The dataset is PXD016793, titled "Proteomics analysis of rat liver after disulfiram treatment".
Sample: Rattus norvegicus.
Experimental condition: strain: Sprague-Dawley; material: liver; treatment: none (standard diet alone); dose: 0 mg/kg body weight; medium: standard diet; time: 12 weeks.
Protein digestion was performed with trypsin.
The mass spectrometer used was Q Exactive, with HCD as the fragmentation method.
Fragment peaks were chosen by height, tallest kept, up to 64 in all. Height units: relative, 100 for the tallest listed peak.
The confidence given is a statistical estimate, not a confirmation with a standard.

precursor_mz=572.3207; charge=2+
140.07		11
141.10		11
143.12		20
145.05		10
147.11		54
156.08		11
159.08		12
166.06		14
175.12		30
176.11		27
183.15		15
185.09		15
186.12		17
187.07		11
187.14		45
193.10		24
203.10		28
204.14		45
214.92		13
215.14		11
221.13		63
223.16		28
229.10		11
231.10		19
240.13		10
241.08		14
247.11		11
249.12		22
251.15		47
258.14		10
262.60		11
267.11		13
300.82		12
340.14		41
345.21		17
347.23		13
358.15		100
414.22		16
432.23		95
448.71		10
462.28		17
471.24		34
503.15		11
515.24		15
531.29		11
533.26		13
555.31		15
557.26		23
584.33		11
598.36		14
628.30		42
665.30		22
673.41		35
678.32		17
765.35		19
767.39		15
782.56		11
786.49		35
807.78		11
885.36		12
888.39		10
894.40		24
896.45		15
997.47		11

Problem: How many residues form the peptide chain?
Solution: Residue count: 10.

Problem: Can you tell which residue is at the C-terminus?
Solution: Residue: lysine (K).

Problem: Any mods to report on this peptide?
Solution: No.

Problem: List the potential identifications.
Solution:
1. GYHLLKPMGK (confident)

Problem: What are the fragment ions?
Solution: 147.11 [y1] | 186.12 [y2-H2O] | 193.10 [a2] | 204.14 [y2] | 340.14 [b3-H2O] | 358.15 [b3] | 414.22 [y4-H2O] | 432.23 [y4] | 462.28 [y8²⁺] | 471.24 [b4] | 584.33 [b5] | 673.41 [y6] | 786.49 [y7]

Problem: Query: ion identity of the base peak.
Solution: m/z 358.15 represents b3, namely the first 3 residues (GYH), charge 1+.

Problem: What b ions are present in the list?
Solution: b3, b4 and b5.